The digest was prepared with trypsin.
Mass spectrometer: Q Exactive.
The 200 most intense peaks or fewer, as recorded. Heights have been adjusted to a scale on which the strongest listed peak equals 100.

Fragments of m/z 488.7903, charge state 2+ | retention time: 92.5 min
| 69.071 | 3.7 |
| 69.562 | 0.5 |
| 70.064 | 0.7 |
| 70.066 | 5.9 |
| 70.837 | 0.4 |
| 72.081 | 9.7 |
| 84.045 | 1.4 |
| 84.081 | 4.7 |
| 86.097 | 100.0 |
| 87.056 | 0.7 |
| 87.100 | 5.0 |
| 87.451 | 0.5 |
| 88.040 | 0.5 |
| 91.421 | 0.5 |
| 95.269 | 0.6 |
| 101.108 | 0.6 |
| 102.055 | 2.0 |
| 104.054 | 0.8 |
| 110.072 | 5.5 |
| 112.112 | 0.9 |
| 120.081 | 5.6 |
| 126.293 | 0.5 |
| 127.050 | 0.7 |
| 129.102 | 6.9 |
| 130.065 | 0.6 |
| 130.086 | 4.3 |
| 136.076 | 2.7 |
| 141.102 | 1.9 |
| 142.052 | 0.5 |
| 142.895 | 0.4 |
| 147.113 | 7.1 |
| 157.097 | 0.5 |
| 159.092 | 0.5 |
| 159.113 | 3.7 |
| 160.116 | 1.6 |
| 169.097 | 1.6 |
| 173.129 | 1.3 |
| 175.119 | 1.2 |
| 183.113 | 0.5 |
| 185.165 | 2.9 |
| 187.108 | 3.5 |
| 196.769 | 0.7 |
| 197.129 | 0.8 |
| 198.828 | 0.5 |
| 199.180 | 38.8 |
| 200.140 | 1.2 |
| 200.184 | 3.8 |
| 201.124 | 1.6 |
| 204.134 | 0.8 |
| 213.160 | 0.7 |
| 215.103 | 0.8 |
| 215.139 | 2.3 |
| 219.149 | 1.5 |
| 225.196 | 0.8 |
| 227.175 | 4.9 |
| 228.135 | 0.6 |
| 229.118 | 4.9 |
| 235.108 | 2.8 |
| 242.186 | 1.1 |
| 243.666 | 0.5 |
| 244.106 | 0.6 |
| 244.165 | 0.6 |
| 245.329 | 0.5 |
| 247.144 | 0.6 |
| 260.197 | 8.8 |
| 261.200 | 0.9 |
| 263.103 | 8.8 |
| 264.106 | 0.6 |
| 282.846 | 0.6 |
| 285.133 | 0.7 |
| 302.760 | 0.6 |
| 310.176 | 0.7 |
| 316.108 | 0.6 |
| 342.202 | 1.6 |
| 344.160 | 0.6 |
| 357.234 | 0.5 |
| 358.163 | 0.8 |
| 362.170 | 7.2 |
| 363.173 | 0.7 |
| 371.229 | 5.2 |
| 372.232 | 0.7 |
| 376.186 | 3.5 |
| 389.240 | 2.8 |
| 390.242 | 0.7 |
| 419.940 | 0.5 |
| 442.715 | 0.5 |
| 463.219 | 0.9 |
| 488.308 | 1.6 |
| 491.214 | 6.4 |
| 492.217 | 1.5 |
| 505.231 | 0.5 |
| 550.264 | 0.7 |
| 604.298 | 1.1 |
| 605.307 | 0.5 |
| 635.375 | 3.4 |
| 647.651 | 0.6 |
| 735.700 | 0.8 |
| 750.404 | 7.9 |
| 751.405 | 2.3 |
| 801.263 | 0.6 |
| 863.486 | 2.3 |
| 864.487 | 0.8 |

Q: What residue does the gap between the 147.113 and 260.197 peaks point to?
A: With a residue mass of 113.084, leucine or isoleucine (L/I) matches the gap of 113.084.

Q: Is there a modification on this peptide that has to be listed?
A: None.

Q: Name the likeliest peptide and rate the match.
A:
1. IIDFVEIK, 99%

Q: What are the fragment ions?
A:
m/z 72.08: imm V
m/z 84.05: imm E-H2O
m/z 84.08: imm K-NH3
m/z 86.10: imm L/I
m/z 87.10: imm L/I M+1
m/z 88.04: imm D
m/z 101.11: imm K
m/z 102.06: imm E
m/z 120.08: imm F
m/z 129.10: y1-H2O
m/z 130.09: y1-NH3
m/z 147.11: y1
m/z 199.18: a2
m/z 200.18: a2 M+1
m/z 201.12: internal ID-CO
m/z 219.15: internal FV-CO
m/z 227.18: b2
m/z 229.12: internal ID
m/z 235.11: internal DF-CO
m/z 242.19: y2-H2O
m/z 247.14: internal FV
m/z 260.20: y2
m/z 261.20: y2 M+1
m/z 263.10: internal DF
m/z 264.11: internal DF M+1
m/z 342.20: b3
m/z 362.17: internal DFV
m/z 363.17: internal DFV M+1
m/z 371.23: y3-H2O
m/z 372.23: y3-H2O M+1
m/z 376.19: internal IDF
m/z 389.24: y3
m/z 390.24: y3 M+1
m/z 491.21: internal DFVE
m/z 492.22: internal DFVE M+1
m/z 635.38: y5
m/z 750.40: y6
m/z 751.41: y6 M+1
m/z 863.49: y7
m/z 864.49: y7 M+1

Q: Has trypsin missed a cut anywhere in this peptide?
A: The peptide contains none.

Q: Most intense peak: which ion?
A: m/z: 86.097 | Ion: imm L/I | Description: the immonium ion of leucine or isoleucine

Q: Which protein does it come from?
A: Cytochrome P450 2J6 (A0A8C4HDW7), residues 254 to 261; number of other genes with the same peptide: 5.

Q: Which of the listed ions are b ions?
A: b2 and b3.